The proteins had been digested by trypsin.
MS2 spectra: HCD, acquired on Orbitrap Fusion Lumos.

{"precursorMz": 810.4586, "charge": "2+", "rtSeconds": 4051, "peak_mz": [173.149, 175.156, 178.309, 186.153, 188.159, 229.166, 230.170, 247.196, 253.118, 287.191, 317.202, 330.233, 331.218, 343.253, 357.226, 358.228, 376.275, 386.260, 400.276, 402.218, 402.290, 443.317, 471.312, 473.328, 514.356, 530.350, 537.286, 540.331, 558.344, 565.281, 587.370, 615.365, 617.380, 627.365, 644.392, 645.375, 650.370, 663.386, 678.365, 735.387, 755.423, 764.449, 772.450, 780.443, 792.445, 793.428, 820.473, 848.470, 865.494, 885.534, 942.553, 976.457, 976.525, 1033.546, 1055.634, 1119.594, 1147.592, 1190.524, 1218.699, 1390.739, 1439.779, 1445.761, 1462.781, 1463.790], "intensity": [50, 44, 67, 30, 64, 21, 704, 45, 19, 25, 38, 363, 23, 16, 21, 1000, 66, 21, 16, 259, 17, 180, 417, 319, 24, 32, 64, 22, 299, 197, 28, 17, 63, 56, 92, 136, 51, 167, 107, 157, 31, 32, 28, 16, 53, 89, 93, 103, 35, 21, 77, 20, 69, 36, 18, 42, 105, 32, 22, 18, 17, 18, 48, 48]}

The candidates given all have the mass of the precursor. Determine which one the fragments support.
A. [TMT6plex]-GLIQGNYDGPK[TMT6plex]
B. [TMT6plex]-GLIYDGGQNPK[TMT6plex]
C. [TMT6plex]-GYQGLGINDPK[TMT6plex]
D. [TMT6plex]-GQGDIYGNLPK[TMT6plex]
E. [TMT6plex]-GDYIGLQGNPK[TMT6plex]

Option E.

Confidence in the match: very strong
Identified fragments: 230.17 [intact tag], 287.19 [b1], 376.28 [y1], 402.22 [b2], 473.33 [y2], 537.29 [a3], 565.28 [b3], 587.37 [y3], 627.37 [y4-NH3], 644.39 [y4], 650.37 [a4], 678.37 [b4], 735.39 [b5], 755.42 [y5-NH3], 772.45 [y5], 820.47 [a6], 848.47 [b6], 885.53 [y6], 942.55 [y7], 976.53 [b7], 1033.55 [b8], 1055.63 [y8], 1119.59 [a9], 1147.59 [b9], 1218.70 [y9]